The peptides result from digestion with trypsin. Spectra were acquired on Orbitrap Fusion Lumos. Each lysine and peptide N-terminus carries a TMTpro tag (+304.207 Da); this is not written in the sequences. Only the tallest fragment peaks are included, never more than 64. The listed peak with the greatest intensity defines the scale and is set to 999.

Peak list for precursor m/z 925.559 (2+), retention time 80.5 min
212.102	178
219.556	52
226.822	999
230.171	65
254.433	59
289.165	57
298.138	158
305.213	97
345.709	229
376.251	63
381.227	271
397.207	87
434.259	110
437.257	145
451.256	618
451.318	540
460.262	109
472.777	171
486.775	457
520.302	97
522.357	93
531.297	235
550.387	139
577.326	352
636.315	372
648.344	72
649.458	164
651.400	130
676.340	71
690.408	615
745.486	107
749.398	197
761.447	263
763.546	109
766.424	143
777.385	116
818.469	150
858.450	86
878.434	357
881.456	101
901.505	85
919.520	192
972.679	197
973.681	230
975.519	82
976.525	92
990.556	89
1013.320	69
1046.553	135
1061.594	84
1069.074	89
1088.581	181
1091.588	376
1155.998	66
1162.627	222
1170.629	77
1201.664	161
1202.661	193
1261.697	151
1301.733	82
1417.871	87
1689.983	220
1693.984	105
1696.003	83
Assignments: 451.318 y(1), 550.387 y(2), 649.458 y(3), 972.679 y(6), 434.259 b(1), 636.315 b(3), 749.398 b(4), 878.434 b(5), 1088.581 b(7), 1201.664 b(8), 305.213 intact tag, 973.681 y(6) iso1, 1202.661 b(8) iso1
Match: ESDIEPLIVVK (0.99)
Theoretical neutral mass: 1849.1058 Da
Intensity explained: 25%
Backbone bonds with an ion: 8 of 10
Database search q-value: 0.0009
Order taken from the database: S2-D3, P6-L7
Looks chimeric with: AGSGLAGTAASSSAGIPAEVAAHTVVAPLDDEAK, 4+, precursor 925.75. Ions: 520.302 b(3), 522.357 y(2), 577.326 b(4), 651.400 y(3), 690.408 b(5), 761.447 b(6), 766.424 y(4), 818.469 b(7), 881.456 y(5), 919.520 b(8), 990.556 b(9), 1061.594 b(10), 1091.588 y(7), 1162.627 y(8), 1261.697 y(9)